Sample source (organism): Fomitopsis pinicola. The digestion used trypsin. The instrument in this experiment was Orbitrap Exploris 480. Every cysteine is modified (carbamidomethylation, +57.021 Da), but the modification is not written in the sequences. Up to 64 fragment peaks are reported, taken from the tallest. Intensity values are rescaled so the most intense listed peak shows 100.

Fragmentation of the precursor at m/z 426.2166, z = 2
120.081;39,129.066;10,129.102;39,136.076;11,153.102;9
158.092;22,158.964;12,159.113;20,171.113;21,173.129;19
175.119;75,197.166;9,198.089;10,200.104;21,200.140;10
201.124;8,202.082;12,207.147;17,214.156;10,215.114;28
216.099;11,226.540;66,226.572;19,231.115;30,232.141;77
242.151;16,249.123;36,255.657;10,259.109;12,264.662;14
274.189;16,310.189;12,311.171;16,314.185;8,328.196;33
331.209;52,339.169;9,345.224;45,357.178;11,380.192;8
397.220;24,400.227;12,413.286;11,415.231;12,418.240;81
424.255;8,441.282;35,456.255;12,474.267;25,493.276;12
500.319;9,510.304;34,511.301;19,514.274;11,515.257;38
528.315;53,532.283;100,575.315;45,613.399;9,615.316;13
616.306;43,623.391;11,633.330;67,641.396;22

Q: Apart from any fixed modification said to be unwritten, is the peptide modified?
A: No modification to report.

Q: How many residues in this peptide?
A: A total of 7 residues.

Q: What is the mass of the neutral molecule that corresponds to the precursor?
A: The m/z less the proton mass (1.00728), all multiplied by 2, is 850.419 Da.

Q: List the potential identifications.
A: EFTEAVR
Est. probability: 98%

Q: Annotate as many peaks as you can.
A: imm(F) (120.081); y1-17 (158.092); y1 (175.119); a2 (249.123); b2-18 (259.109); y2 (274.189); y3-17 (328.196); y3 (345.224); y4-18 (456.255); y4 (474.267); y5 (575.315)
Probable second peptide in the scan: KAQISITNSVGR (3+, m/z 425.25): b2 (200.140); y2 (232.141); y3 (331.209); y4 (418.240); b4 (441.282); b5 (528.315); y5 (532.283); y6 (633.330); b6 (641.396)